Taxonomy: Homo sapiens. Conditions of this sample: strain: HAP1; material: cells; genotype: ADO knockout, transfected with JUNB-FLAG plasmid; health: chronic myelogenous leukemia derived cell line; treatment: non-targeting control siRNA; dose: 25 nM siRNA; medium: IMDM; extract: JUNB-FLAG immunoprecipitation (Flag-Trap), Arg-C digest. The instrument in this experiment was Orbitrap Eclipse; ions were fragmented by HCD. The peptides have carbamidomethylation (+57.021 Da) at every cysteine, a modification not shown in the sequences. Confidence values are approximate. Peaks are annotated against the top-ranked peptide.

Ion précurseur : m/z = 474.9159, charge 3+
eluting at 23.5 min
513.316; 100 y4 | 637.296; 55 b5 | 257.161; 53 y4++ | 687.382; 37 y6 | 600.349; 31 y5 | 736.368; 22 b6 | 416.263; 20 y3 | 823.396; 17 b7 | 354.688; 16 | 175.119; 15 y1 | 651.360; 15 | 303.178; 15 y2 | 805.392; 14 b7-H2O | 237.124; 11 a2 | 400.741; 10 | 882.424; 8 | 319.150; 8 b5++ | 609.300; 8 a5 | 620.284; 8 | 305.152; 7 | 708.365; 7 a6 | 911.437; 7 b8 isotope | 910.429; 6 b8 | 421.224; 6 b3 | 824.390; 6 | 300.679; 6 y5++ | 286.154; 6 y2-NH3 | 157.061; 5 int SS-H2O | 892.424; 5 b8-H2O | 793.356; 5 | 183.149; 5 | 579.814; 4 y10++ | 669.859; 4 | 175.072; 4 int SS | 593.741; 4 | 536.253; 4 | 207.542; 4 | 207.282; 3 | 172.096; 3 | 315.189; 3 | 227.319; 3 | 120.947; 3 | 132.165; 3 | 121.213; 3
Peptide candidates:
1) TYRSEVSSPIQR [almost certain]
Chemical formula: C60H99N19O21
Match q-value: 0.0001